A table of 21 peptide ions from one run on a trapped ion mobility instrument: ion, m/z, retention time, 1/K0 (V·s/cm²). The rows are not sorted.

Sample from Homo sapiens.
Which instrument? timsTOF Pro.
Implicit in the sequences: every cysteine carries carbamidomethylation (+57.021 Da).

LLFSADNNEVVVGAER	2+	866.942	64.3	1.090
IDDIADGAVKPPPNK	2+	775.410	36.4	1.048
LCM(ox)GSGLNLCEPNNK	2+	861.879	40.8	1.065
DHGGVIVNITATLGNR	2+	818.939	62.6	1.084
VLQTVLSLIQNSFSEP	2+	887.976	108.7	1.099
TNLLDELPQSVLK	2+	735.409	81.6	1.037
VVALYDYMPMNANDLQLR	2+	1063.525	88.2	1.222
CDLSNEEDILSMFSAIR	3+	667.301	101.5	0.929
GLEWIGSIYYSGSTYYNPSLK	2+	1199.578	89.7	1.292
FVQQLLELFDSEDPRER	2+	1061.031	91.9	1.269
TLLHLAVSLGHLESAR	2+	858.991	63.9	1.191
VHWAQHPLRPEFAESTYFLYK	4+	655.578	61.9	0.916
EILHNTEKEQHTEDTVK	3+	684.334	20.0	0.946
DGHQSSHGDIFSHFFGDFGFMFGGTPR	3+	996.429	100.1	1.039
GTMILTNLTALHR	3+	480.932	60.8	0.781
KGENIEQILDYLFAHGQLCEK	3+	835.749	94.6	1.054
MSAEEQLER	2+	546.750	27.8	0.855
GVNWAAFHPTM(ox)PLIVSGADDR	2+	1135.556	70.9	1.309
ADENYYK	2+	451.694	15.9	0.794
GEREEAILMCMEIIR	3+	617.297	72.1	0.902
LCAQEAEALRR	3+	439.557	29.0	0.768